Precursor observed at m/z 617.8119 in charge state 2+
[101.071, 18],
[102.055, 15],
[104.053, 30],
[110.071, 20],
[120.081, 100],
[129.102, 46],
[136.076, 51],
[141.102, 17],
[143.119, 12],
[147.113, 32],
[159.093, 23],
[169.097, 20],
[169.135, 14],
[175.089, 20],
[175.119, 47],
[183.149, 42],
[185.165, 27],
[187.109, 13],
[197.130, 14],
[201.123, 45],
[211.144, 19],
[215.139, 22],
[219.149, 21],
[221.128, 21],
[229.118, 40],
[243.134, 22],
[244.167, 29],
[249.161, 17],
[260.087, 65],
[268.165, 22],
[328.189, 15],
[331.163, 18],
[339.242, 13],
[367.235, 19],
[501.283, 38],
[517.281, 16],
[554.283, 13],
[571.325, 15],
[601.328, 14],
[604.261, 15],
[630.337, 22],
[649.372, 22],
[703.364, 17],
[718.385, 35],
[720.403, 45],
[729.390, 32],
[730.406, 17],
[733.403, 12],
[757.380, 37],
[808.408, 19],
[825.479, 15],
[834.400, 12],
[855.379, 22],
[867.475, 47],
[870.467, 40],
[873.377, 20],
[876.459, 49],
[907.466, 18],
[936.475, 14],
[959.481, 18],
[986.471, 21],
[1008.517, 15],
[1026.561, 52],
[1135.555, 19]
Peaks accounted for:
ion	m/z
imm(E)	102.055
imm(F)	120.081
y_1-H2O+	129.102
y_1+	147.113
imm(W)	159.093
b_3+	260.087
y_4+	501.283
y_6+	729.390
y_7+	876.459
Putative peptide: SGDVFVEPAWK 99%
Modifications: none
Elemental formula: C58H83N13O17
Calculated mass: 1233.6030 Da
Order not fixed by the main ion series: S1-D3, V6-E7, P8-W10

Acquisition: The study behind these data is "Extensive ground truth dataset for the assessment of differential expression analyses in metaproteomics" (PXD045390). Cleaved with trypsin. The spectra come from Orbitrap Exploris 480, and fragmentation was by HCD.